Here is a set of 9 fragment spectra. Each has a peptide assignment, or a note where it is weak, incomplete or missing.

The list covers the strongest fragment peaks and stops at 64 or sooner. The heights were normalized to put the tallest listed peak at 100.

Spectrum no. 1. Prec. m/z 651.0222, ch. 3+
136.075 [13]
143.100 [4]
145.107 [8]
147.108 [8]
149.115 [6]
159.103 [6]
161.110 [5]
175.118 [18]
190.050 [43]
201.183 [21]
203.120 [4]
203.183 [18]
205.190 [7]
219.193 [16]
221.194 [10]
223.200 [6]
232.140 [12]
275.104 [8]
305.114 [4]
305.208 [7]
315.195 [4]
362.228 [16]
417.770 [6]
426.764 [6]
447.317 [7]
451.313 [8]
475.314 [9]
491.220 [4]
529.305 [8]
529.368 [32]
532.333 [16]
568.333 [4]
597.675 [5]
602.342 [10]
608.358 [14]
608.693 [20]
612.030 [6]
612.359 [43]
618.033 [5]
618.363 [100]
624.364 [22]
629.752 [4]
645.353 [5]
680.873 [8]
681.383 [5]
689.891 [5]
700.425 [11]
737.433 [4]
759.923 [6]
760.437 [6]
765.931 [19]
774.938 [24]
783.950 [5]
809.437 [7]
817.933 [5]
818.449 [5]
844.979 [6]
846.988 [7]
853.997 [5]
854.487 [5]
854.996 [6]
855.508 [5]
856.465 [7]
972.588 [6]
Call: (itraq8)-GIGPAYSS(ph)K(itraq8)INR
Match probability: 0.40
Runners-up: (itraq8)-GIGPAYS(ph)SK(itraq8)INR (0.35); (itraq8)-GIGPAY(ph)SSK(itraq8)INR (0.25)
Localization is not certain.
Species: Phaeodactylum tricornutum
Fragment matches, taking the likeliest candidate: 618.363 (p-H3PO4³⁺), 175.118 (y1), 532.333 (b3), 362.228 (b1), 136.075 (imm. Y), 700.425 (b5), 475.314 (b2), 305.208 (tag ion), 447.317 (a2), 417.770 (y4²⁺), 645.353 (p-NH3³⁺), 689.891 (y10-H3PO4²⁺)

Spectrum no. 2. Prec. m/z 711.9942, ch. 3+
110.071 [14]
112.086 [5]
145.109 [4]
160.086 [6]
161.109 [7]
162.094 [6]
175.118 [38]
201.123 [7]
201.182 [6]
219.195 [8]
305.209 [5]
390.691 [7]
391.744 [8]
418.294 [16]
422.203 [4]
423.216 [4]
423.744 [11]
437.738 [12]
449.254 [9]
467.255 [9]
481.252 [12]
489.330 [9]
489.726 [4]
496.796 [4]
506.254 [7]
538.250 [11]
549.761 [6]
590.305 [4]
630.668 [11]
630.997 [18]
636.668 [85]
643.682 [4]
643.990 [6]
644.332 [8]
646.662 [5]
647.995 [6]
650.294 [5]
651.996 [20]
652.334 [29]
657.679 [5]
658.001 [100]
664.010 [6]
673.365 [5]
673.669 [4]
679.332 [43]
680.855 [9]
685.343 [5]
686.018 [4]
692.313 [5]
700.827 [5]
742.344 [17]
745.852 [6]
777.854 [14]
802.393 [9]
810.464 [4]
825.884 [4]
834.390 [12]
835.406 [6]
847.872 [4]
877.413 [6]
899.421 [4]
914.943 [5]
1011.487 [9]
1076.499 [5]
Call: (itraq8)-LAM(ox)THSPS(ph)EGSM(ox)ASRR
Match probability: 0.55
Runners-up: (itraq8)-LAM(ox)THSPSEGS(ph)M(ox)ASRR (0.20); (itraq8)-LAM(ox)THSPSEGSM(ox)AS(ph)RR (0.15); (itraq8)-LAM(ox)THS(ph)PSEGSM(ox)ASRR (0.10)
Localization is not certain.
Fragment matches, taking the likeliest candidate: 679.332 (p-H3PO4³⁺), 175.118 (y1), 418.294 (b1), 110.071 (imm. H), 437.738 (b5²⁺), 481.252 (b6²⁺), 538.250 (y10-H3PO4²⁺), 489.330 (b2), 390.691 (y7²⁺), 305.209 (tag ion), 650.294 (y12-H3PO4²⁺), 112.086 (imm. R-NH3), 489.726 (y9-H3PO4²⁺)

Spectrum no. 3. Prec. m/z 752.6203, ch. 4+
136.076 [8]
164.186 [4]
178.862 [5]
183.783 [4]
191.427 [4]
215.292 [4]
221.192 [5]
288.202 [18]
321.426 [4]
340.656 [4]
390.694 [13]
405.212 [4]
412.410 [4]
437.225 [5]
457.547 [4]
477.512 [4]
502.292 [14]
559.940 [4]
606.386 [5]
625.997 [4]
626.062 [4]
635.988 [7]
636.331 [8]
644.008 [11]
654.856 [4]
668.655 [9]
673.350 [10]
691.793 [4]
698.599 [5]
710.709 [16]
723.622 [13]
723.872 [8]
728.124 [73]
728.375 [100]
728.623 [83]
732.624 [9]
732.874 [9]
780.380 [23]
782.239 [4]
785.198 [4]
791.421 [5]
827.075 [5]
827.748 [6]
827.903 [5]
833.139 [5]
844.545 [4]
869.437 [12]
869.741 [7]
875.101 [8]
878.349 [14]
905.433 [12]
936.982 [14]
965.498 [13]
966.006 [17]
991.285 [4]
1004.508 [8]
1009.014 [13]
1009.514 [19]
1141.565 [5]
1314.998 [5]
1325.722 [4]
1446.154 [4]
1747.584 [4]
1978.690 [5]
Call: (itraq8)-GS(ph)AYDLSGPSK(itraq8)DHVDELMEIR
Match probability: 0.98
Runners-up: nothing close
Error: -3.3 ppm
Species: Phaeodactylum tricornutum
Fragment matches: 728.375 (p-H3PO4⁴⁺ isotope), 728.623 (p-H3PO4⁴⁺ 2nd isotope), 728.124 (p-H3PO4⁴⁺), 780.380 (b5-H3PO4), 1009.514 (y15²⁺ isotope), 288.202 (y2), 966.006 (y14²⁺ isotope), 710.709 (y16³⁺), 878.349 (b5), 936.982 (y13²⁺), 502.292 (b3-H3PO4), 1009.014 (y15²⁺), 965.498 (y14²⁺), 905.433 (y7), 644.008 (y14³⁺), 668.655 (b13³⁺), 136.076 (imm. Y), 1004.508 (y8), 827.075 (y19³⁺), 1141.565 (y9)

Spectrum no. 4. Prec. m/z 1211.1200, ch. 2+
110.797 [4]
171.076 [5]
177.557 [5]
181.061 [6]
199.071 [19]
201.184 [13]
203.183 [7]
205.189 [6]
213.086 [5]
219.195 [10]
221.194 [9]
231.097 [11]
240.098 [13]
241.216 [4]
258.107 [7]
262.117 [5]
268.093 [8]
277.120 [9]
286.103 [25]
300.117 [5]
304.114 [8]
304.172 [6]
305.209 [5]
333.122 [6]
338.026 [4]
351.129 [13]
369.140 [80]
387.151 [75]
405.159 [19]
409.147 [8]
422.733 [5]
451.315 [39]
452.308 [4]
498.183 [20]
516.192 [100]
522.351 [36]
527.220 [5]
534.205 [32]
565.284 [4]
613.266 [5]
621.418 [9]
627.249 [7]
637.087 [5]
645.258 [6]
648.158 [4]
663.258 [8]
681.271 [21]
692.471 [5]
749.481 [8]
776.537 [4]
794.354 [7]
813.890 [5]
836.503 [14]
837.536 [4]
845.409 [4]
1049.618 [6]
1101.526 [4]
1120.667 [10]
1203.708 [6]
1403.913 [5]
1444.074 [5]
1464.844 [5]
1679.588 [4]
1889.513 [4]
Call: (ac)-SSSTEFLVNFM(ox)AGGVSGAVAK(itraq8)
Match probability: 0.99
Runners-up: nothing close
Error: +2.2 ppm
Species: Phaeodactylum tricornutum
Fragment matches: 516.192 (b5-H2O), 387.151 (b4-H2O), 451.315 (y1), 522.351 (y2), 534.205 (b5), 286.103 (b3-H2O), 681.271 (b6), 199.071 (b2-H2O), 405.159 (b4), 836.503 (y6), 231.097 (internal-TE), 1120.667 (y10), 277.120 (internal-EF), 621.418 (y3), 749.481 (y5), 663.258 (b6-H2O), 304.114 (b3), 794.354 (b7), 1049.618 (y9), 333.122 (internal-M(ox)AGG), 262.117 (internal-NF), 213.086 (internal-TE-H2O), 305.209 (tag ion), 692.471 (y4)

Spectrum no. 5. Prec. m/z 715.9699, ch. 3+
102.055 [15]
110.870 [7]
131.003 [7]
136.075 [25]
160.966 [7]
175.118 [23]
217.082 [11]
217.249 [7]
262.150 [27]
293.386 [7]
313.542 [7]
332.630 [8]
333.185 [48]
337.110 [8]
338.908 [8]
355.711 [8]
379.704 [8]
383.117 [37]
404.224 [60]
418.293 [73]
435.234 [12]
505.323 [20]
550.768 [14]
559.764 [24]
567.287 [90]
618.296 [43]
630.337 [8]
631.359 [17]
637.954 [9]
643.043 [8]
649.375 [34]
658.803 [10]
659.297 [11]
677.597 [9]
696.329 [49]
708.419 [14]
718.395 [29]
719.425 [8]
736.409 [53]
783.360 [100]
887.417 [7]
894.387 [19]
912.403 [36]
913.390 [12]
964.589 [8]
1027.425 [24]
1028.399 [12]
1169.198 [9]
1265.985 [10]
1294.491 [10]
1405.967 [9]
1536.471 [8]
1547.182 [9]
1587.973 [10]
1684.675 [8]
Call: (itraq8)-LSSGSTS(ph)DDESEYAASR
Match probability: 0.75
Runners-up: (itraq8)-LSSGST(ph)SDDESEYAASR (0.20)
Localization is not certain.
Species: Phaeodactylum tricornutum
Fragment matches, taking the likeliest candidate: 783.360 (y7), 567.287 (y5), 418.293 (b1), 404.224 (y4), 736.409 (b5), 696.329 (y6), 333.185 (y3), 912.403 (y8), 649.375 (b4), 718.395 (b5-H2O), 262.150 (y2), 136.075 (imm. Y), 1027.425 (y9), 175.118 (y1), 505.323 (b2), 894.387 (y8-H2O), 631.359 (b4-H2O), 102.055 (imm. E), 708.419 (a5), 217.082 (internal-ES)

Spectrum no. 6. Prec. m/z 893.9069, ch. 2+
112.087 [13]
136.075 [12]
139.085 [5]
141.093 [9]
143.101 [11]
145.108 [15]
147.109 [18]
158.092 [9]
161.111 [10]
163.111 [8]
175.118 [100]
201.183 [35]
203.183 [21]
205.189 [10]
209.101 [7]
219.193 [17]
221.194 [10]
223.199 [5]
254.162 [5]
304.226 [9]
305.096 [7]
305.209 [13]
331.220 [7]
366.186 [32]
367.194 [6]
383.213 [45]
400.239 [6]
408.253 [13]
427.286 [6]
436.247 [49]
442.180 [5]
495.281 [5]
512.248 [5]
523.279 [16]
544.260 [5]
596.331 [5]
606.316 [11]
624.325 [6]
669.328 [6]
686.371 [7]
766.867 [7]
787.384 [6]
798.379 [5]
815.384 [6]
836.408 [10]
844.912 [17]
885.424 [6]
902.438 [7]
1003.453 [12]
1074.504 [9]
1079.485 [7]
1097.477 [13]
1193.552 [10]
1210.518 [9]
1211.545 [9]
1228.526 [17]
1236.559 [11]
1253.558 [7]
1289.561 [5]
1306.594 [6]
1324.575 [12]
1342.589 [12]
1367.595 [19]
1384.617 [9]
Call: (itraq8)-MSTYSEAASGS(ph)RR
Match probability: 0.75
Runners-up: (itraq8)-MSTYSEAAS(ph)GSRR (0.25)
Localization is not certain.
Species: Phaeodactylum tricornutum
Fragment matches, taking the likeliest candidate: 175.118 (y1), 436.247 (b1), 844.912 (p-H3PO4²⁺), 523.279 (b2), 408.253 (a1), 305.209 (tag ion), 112.087 (imm. R-NH3), 1003.453 (b6), 136.075 (imm. Y), 606.316 (b3-H2O), 1074.504 (b7), 158.092 (y1-NH3), 1253.558 (y12-H3PO4), 331.220 (y2), 902.438 (y9-H3PO4), 686.371 (y7-H3PO4), 400.239 (y3-H3PO4), 624.325 (b3), 787.384 (b4), 596.331 (a3), 1289.561 (b10), 495.281 (a2)

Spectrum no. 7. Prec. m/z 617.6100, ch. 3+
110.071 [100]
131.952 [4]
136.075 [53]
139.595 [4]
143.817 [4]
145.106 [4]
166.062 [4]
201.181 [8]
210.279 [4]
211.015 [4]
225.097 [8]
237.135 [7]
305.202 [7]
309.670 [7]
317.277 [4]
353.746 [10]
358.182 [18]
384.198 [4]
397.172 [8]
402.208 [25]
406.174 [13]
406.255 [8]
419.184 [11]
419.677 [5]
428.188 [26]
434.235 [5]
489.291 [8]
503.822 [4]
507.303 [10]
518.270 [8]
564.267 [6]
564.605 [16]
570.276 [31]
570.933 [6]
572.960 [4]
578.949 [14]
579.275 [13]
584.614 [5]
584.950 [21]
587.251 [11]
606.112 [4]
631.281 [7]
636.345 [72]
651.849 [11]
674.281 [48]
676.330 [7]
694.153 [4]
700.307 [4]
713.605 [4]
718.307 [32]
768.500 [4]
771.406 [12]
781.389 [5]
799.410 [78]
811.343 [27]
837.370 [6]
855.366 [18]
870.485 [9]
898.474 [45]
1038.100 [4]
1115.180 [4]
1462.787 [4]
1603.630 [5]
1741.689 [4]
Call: (itraq8)-TTEYVHSNDGTS(ph)R
Match probability: 0.60
Runners-up: (itraq8)-TTEYVHSNDGT(ph)SR (0.40)
Localization is not certain.
Species: Phaeodactylum tricornutum
Fragment matches, taking the likeliest candidate: 110.071 (imm. H), 799.410 (b4), 636.345 (b3), 136.075 (imm. Y), 898.474 (b5), 718.307 (y7-H3PO4), 428.188 (y8-H3PO4²⁺), 402.208 (y4-H3PO4), 584.950 (p-H3PO4³⁺), 855.366 (y8-H3PO4), 507.303 (b2), 870.485 (a5), 489.291 (b2-H2O), 406.255 (b1), 518.270 (b6²⁺), 225.097 (internal-HS), 781.389 (b4-H2O)

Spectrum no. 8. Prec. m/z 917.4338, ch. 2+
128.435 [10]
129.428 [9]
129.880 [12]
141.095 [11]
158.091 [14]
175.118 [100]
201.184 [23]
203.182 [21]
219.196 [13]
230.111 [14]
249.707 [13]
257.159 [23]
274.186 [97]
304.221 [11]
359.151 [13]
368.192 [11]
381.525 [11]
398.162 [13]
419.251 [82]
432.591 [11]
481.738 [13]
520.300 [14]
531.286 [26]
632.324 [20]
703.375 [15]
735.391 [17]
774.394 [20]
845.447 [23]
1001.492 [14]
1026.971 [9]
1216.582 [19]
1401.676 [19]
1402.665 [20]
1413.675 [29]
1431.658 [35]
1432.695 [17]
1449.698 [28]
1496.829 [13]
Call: (itraq8)-NTSGASS(ph)AAATGAEVR
Match probability: 0.65
Runners-up: (itraq8)-NTSGAS(ph)SAAATGAEVR (0.35)
Localization is not certain.
Species: Phaeodactylum tricornutum
Fragment matches, taking the likeliest candidate: 175.118 (y1), 274.186 (y2), 419.251 (b1), 1431.658 (b13), 531.286 (y5), 845.447 (y9), 257.159 (y2-NH3), 632.324 (y6), 1216.582 (y14-H3PO4), 735.391 (b5), 703.375 (y7), 1001.492 (y11-H3PO4), 520.300 (b2), 158.091 (y1-NH3), 230.111 (internal-ATG)

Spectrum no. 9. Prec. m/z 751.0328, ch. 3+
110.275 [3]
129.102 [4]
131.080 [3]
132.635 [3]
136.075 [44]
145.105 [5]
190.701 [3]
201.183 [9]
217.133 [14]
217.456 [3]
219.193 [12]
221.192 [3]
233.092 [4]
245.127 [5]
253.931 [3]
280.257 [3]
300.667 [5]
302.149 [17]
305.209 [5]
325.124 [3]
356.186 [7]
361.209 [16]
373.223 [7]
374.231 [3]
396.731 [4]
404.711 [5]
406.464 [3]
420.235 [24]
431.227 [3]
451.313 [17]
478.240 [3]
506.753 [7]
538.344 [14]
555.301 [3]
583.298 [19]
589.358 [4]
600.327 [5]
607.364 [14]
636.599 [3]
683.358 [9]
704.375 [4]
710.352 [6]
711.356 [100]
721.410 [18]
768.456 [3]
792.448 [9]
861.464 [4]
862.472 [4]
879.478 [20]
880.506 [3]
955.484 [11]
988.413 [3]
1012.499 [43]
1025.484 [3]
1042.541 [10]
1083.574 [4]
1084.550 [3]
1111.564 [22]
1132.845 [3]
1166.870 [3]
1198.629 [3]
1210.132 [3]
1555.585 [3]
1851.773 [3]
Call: (itraq8)-DYQPFGVYSANS(ph)SK(itraq8)
Match probability: 0.98
Runners-up: nothing close
Error: -2.4 ppm
Species: Phaeodactylum tricornutum
Fragment matches: 711.356 (b3), 136.075 (imm. Y), 1012.499 (b6), 420.235 (b1), 1111.564 (b7), 879.478 (y6-H3PO4), 583.298 (b2), 721.410 (y4-H3PO4), 451.313 (y1), 302.149 (internal-PFG), 361.209 (y4-H3PO4²⁺), 217.133 (internal-PF-CO), 607.364 (y3-H3PO4), 538.344 (y2), 955.484 (b5), 1042.541 (y7-H3PO4), 683.358 (a3), 792.448 (y5-H3PO4), 305.209 (tag ion), 245.127 (internal-PF), 396.731 (y5-H3PO4²⁺), 1083.574 (a7), 1198.629 (y9-H3PO4), 555.301 (a2)

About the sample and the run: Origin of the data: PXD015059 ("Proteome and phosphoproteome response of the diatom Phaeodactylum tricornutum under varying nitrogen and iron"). organism=Phaeodactylum tricornutum. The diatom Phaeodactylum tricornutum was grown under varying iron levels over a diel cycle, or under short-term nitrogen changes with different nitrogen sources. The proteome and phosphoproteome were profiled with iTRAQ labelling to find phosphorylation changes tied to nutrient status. Proteins were subjected to digestion with trypsin. Analysis was carried out on LTQ Orbitrap Velos.